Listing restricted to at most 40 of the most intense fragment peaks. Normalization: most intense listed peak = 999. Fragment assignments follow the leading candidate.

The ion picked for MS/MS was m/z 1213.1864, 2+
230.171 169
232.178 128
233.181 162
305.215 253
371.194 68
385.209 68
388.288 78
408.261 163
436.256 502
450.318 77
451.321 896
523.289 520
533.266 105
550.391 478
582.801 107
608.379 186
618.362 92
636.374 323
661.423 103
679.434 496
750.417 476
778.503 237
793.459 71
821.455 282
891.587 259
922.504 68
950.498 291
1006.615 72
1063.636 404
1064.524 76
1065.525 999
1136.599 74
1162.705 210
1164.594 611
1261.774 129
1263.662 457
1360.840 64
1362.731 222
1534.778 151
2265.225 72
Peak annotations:
451.321 → y1+ +K[TMTpro]
550.391 → y2+ +V
679.434 → y3+ +E
778.503 → y4+ +V
891.587 → y5+ +L
1006.615 → y6+ +D
1063.636 → y7+ +G
1162.705 → y8+ +V
1261.774 → y9+ +V
1360.840 → y10+ +V
436.256 → b1+ +[TMTpro]-M
523.289 → b2+ +S
636.374 → b3+ +I
750.417 → b4+ +N
821.455 → b5+ +A
950.498 → b6+ +E
1065.525 → b7+ +D
1164.594 → b8+ +V
1263.662 → b9+ +V
1362.731 → b10+ +V
1534.778 → b12+ +GD
661.423 → y3-H2O+
618.362 → b3-H2O+
408.261 → a1+
608.379 → a3+
793.459 → a5+
922.504 → a6+
1136.599 → a8+
371.194 → internal-VVGD
385.209 → internal-VGDL
305.215 → cleaved tag
Interpretation: [TMTpro]-MSINAEDVVVGDLVEVK[TMTpro]
Match confidence: almost certain
Chemical formula: C94[13C]14H183N21[15N]4O34S | Share of listed intensity explained: 90% | Bond coverage: 16 of 16 | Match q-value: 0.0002 | Neutral mass: 2424.358 Da | Residues whose order the peaks leave open: none

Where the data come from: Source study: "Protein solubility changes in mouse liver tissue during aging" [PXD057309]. Species of origin: Mus musculus. Sample details: run type: fraction series; material: liver; fraction: 40. The proteins underwent trypsin digestion. MS2 spectra: HCD, acquired on Orbitrap Exploris 480.